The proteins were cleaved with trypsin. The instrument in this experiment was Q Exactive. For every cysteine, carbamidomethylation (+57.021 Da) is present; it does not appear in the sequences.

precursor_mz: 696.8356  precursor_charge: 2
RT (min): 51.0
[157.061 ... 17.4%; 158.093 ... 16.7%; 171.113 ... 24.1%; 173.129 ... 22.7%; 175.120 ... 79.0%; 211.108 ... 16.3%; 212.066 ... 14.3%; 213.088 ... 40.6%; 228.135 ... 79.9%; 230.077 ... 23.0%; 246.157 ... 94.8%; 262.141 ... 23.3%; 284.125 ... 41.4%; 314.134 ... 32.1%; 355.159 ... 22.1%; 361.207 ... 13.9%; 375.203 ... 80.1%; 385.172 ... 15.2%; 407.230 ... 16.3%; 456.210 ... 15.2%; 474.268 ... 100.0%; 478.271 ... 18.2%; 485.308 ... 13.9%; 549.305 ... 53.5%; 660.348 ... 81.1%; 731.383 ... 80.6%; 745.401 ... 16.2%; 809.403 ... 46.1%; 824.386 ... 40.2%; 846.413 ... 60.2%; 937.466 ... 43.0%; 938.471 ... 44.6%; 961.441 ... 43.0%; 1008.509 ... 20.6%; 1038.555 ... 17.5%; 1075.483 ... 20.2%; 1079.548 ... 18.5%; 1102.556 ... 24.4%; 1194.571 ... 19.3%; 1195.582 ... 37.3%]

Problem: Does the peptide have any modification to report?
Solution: None.

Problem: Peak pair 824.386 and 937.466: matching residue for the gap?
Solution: The gap equals 113.080 and corresponds to leucine or isoleucine (L/I), which has a residue mass of 113.084.

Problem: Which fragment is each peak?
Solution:
262.141 y(2)+
361.207 y(3)+
824.386 y(7)+
937.466 y(8)+
1008.509 y(9)+
1079.548 y(10)+
1194.571 y(11)+
314.134 b(3)+
385.172 b(4)+
456.210 b(5)+
171.113 a(2)+
938.471 y(8)+ isotope

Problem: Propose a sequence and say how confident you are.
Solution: TPDAAIEGNYVDK (0.99)
Another precursor seems to contribute: SDNNDDAWVEAR (2+), giving y(1)+ 175.120, y(2)+ 246.157, y(3)+ 375.203, y(4)+ 474.268, y(5)+ 660.348, y(6)+ 731.383, y(7)+ 846.413, y(8)+ 961.441, y(9)+ 1075.483